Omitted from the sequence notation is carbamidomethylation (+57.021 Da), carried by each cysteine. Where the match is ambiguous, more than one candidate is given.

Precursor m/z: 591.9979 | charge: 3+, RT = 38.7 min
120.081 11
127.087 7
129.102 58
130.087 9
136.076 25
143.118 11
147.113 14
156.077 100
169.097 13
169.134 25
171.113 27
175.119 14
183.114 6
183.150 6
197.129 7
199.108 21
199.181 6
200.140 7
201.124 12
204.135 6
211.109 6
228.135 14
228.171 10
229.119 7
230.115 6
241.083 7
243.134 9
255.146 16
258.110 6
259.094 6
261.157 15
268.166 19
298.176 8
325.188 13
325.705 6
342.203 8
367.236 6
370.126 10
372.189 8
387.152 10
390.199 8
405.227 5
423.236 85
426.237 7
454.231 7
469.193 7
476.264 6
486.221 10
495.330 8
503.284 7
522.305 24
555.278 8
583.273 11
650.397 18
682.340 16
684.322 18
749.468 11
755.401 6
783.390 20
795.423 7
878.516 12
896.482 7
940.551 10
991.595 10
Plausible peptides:
* TPVQEEVIEVKVPAVH [very high]
Elemental formula: C80H132N20O25 | Explained intensity: 71% | Taxon: Homo sapiens | Order taken from the database: T1-P2, P13-A14
Assignments:
120.081 11 ?
127.087 7 ?
129.102 58 ?
130.087 9 ?
136.076 25 ?
143.118 11 ?
147.113 14 ?
156.077 100 y1+
169.097 13 int PA
169.134 25 int PV-CO
171.113 27 a2+
175.119 14 ?
183.114 6 ?
183.150 6 ?
197.129 7 int PV
199.108 21 b2+
199.181 6 ?
200.140 7 int VQ-CO
201.124 12 int EV-CO
204.135 6 ?
211.109 6 int EV-H2O
228.135 14 int VQ
228.171 10 int VK
229.119 7 int EV
230.115 6 int QE-CO
241.083 7 int EE-H2O
243.134 9 int IE
255.146 16 y2+
258.110 6 int QE
259.094 6 int EE
261.157 15 ?
268.166 19 int VPA
298.176 8 b3+
325.188 13 int PVQ
325.705 6 y6++
342.203 8 int EVI
367.236 6 int VPAV
370.126 10 ?
372.189 8 ?
387.152 10 int QEE
390.199 8 ?
405.227 5 y4-H2O+
423.236 85 y4+
426.237 7 b4+
454.231 7 int PVQE
469.193 7 ?
476.264 6 ?
486.221 10 int VQEE
495.330 8 ?
503.284 7 ?
522.305 24 y5+
555.278 8 b5+
583.273 11 int PVQEE
650.397 18 y6+
682.340 16 int PVQEEV
684.322 18 b6+
749.468 11 y7+
755.401 6 ?
783.390 20 b7+
795.423 7 ?
878.516 12 y8+
896.482 7 b8+
940.551 10 ?
991.595 10 y9+

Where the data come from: Sample source (organism): Homo sapiens. Sample details: clinical group: histologically normal; time: fetal; material: heart; extract: basic reversed-phase peptide fractionation; method: basic reversed-phase fractionation, LTQ Orbitrap Elite; fraction: 20. Peptides were fragmented with HCD.